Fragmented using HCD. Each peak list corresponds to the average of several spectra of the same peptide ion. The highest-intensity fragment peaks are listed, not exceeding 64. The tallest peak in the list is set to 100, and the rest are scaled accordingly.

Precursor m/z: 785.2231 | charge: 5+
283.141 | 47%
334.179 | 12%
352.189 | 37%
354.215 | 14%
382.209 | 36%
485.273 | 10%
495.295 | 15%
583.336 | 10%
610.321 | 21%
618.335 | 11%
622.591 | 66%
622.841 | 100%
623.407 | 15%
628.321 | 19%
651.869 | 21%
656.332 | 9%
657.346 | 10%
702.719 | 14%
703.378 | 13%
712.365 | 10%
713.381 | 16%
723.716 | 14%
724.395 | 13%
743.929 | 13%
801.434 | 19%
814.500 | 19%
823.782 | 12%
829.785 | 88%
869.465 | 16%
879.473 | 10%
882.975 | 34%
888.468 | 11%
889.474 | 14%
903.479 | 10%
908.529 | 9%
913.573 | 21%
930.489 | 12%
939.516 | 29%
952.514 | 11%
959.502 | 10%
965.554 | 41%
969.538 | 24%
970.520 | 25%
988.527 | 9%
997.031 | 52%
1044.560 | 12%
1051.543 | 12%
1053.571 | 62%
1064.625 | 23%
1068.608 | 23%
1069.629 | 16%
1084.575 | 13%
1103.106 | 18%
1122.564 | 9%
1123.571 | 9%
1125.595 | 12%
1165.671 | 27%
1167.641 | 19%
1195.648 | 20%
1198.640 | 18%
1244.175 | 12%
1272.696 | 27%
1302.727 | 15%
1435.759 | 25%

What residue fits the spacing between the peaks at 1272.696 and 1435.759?
The gap amounts to 163.063; the matching residue is tyrosine (Y) at residue mass 163.063.

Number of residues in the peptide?
37 residues long.

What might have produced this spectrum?
  SLIDQGVKQVFGYPGGAVLDIYDALHTVGGIDHVLVR - very strong, 99%

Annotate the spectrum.
int. PGGA 283.14 | int. PGGAV 382.21 | b9^2+ 485.27 | int. PGGAVL 495.30 | y11^2+ 583.34 | y12^2+ 651.87 | y19^3+ 702.72 | b7 713.38 | y14^2+ 743.93 | y24^3+ 829.79 | y16^2+ 882.98 | y8 908.53 | y17^2+ 939.52 | b9-NH3 952.51 | y9 965.55 | b9 969.54 | y18^2+ 997.03 | y19-H2O^2+ 1044.56 | y19^2+ 1053.57 | y10 1064.63 | b10 1068.61 | b10 isotope 1069.63 | y20^2+ 1103.11 | y11 1165.67 | y23^2+ 1195.65 | b11-NH3 1198.64 | y24^2+ 1244.18 | b12 1272.70 | y12 1302.73 | b13 1435.76

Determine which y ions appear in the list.
y8, y9, y10, y11, y12, y14, y16, y17, y18, y19, y20, y23 and y24.

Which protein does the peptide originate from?
Acetolactate synthase isozyme 3 large subunit (ilvI, P00893), residues 13 to 49.

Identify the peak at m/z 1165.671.
m/z 1165.671 = y11; the last 11 residues (TVGGIDHVLVR), charge 1+.